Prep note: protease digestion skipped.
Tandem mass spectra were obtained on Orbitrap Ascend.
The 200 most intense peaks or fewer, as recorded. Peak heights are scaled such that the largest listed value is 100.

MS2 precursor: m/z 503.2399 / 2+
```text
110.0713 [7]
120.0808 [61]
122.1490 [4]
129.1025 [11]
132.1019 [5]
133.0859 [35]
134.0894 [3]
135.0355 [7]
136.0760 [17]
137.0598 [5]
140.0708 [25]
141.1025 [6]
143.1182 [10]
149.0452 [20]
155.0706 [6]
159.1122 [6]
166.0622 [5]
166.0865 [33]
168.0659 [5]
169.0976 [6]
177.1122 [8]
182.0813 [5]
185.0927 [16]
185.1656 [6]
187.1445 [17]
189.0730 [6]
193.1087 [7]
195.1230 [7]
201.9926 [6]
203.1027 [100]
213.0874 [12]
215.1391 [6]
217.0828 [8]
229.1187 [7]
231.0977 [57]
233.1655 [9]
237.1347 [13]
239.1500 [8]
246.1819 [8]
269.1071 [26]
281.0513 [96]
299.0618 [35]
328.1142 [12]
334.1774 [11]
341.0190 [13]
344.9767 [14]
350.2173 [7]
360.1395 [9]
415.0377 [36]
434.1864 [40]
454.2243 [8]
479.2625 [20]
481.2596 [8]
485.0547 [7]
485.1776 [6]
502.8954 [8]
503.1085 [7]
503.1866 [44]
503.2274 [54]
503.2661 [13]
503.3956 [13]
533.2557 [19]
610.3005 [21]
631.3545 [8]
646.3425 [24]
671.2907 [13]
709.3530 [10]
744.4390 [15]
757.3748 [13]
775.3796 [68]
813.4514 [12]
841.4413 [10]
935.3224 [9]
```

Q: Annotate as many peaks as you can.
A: [(166.0865, "y1+ +F"), (434.1864, "y3+ +HM"), (533.2557, "y4+ +V"), (646.3425, "y5+ +L"), (775.3796, "y6+ +E"), (231.0977, "b2+ +TE"), (360.1395, "b3+ +E"), (709.3530, "b6+ +LVH"), (757.3748, "y6-H2O+"), (213.0874, "b2-H2O+"), (203.1027, "a2+"), (350.2173, "int(LVH)"), (479.2625, "int(ELVH)"), (481.2596, "int(LVHM)"), (110.0713, "H immonium"), (120.0808, "F immonium")]

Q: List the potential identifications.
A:
1. TEELVHMF | almost certain

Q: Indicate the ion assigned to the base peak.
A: The peak at m/z 203.1027 is the ion a2+, which here means the first 2 residues (TE), charge 1+, minus CO.

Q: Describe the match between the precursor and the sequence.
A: m/z (calc) = 503.2391; error = +1.5 ppm.

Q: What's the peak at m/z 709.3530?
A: That peak, m/z 709.3530, is b6+: the first 6 residues (TEELVH), charge 1+.